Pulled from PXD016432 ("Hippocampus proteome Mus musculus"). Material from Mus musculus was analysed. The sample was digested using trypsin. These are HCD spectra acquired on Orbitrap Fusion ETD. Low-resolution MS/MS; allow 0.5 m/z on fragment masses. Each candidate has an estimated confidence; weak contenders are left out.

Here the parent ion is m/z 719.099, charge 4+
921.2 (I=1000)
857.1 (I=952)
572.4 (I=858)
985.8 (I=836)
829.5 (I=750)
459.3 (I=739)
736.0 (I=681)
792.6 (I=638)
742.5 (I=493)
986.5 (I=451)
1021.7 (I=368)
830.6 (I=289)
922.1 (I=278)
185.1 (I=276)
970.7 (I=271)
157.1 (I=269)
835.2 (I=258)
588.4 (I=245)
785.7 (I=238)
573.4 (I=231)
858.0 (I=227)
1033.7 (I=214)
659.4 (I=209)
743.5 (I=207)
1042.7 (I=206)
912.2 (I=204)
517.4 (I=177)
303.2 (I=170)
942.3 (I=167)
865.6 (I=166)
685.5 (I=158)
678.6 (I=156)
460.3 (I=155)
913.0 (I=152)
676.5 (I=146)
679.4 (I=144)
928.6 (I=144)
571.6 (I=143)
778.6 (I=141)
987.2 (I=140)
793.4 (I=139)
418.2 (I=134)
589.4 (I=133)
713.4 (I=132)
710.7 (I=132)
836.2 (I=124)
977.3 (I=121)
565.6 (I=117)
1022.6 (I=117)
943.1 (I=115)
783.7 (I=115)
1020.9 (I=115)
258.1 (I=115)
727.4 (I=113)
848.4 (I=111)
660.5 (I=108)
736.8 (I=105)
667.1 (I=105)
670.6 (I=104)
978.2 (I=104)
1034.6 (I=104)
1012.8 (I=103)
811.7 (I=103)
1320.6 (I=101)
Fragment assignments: 459.3 y4+; 572.4 y5+ +I; 685.5 y6+ +I; 742.5 y7+ +G; 829.5 y8+ +S; 928.6 y9+ +V; 157.1 b1+ +[Carbamidomethyl]-V; 258.1 b2+ +T; 667.1 b11++; 460.3 y4+ isotope; 573.4 y5+ isotope; 743.5 y7+ isotope; 830.6 y8+ isotope
Candidate: [Carbamidomethyl]-VTNDARENEMDENLEQVSGIIGNLR (confidence 30%)